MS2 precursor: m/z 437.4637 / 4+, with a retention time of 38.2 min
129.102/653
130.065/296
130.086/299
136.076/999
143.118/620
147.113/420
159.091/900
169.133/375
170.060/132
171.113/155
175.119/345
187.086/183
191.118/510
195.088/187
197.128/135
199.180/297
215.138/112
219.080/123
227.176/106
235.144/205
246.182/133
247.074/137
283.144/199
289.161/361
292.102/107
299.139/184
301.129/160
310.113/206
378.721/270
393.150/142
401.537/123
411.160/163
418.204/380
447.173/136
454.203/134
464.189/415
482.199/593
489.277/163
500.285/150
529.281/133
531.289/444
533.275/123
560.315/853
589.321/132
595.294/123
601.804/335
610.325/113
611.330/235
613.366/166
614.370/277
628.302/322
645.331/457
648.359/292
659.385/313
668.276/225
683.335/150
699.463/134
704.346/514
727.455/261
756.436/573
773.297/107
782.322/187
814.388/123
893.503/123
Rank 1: AFYYHGDHPVANSLR
Est. probability: 0.99
Calculated mass: 1745.8274 Da
Mass error: -1.0 ppm
Backbone bonds with an ion: 9 of 14
Specificity: one end was not made by the enzyme
Residues the ladder does not order: A1-Y3, G6-D7, N12-L14
Matched peaks:
129.102/653 ?
130.065/296 ?
130.086/299 ?
136.076/999 immonium Y
143.118/620 ?
147.113/420 ?
159.091/900 ?
169.133/375 ?
170.060/132 ?
171.113/155 ?
175.119/345 y1
187.086/183 ?
191.118/510 a2
195.088/187 ?
197.128/135 ?
199.180/297 ?
215.138/112 ?
219.080/123 ?
227.176/106 ?
235.144/205 ?
246.182/133 ?
247.074/137 ?
283.144/199 ?
289.161/361 ?
292.102/107 ?
299.139/184 ?
301.129/160 ?
310.113/206 int(HGD)
378.721/270 y7++
393.150/142 ?
401.537/123 y11+++
411.160/163 ?
418.204/380 ?
447.173/136 int(HGDH)
454.203/134 ?
464.189/415 int(YYH)
482.199/593 ?
489.277/163 y4
500.285/150 ?
529.281/133 ?
531.289/444 ?
533.275/123 y10++
560.315/853 y5
589.321/132 ?
595.294/123 ?
601.804/335 y11++
610.325/113 ?
611.330/235 ?
613.366/166 ?
614.370/277 ?
628.302/322 ?
645.331/457 ?
648.359/292 ?
659.385/313 y6
668.276/225 ?
683.335/150 y12++
699.463/134 ?
704.346/514 ?
727.455/261 ?
756.436/573 y7
773.297/107 ?
782.322/187 ?
814.388/123 ?
893.503/123 y8

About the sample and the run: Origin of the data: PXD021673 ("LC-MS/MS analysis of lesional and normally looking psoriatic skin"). Derived from Homo sapiens. Digestion: trypsin. Mass spectrometer Q Exactive, fragmentation HCD.